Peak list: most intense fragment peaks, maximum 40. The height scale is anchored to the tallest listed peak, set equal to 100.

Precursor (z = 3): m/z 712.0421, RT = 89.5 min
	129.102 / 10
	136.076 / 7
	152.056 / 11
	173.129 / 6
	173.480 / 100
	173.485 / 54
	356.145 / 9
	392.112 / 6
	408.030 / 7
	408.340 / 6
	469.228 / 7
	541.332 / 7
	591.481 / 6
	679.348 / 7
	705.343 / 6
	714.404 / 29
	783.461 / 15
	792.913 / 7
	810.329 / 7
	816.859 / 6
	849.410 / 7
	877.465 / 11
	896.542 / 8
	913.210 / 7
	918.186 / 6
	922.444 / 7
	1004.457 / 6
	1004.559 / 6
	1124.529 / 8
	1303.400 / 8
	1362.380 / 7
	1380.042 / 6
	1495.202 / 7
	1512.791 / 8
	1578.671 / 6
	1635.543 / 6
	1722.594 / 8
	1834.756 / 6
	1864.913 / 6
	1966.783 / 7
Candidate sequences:
1) LKEAVEIINSC[Carbamidomethyl]YPEEIVK, probability 0.90
Calculated mass: 2133.1028 Da | Species: Chlamydomonas reinhardtii | Neutral mass: 2133.104 Da
Labelled peaks:
129.102  y1-H2O
136.076  immonium Y
541.332  b5
714.404  y6
783.461  b7
877.465  y7
896.542  b8
1124.529  y9

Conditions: The sample under study is from Chlamydomonas reinhardtii. Sample details: material: soluble secretome of mating gametes; extract: SDS-PAGE gel slice, tryptic digest. The digest was prepared with trypsin. The instrument was Orbitrap Fusion, and the fragmentation method was HCD.